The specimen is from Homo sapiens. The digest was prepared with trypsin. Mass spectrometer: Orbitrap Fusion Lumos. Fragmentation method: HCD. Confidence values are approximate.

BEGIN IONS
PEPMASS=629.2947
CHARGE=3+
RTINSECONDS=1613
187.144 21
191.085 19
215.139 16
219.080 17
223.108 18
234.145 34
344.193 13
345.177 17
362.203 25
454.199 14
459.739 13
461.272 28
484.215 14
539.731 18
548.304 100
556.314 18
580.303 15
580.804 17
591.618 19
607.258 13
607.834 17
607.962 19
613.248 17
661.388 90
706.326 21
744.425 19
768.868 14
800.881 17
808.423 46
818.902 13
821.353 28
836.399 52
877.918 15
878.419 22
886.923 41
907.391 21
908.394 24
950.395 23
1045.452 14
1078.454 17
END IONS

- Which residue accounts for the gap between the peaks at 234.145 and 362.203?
  Subtraction gives 128.058, which matches the residue mass of glutamine (Q) (128.059).

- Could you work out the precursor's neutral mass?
  It is 1884.862 Da, since (m/z − 1.00728) × 3 gives that value.

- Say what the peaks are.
  234.145	y2
362.203	y3
461.272	y4
548.304	y5
661.388	y6
808.423	y7
877.918	y15²⁺
219.080	b2
607.258	b5
706.326	b6
821.353	b7
950.395	b8
1078.454	b9
539.731	b9²⁺
613.248	b10²⁺
344.193	y3-H2O
345.177	y3-NH3
744.425	y7-CH4SO
459.739	y8-H2O²⁺
191.085	a2
607.962	p-CH4SO³⁺
878.419	y15²⁺+i

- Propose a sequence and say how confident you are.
  - MSMKEVDEQM(+15.99)LSVQSK - 0.99

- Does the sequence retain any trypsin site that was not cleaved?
  Total missed: 1 (after K4).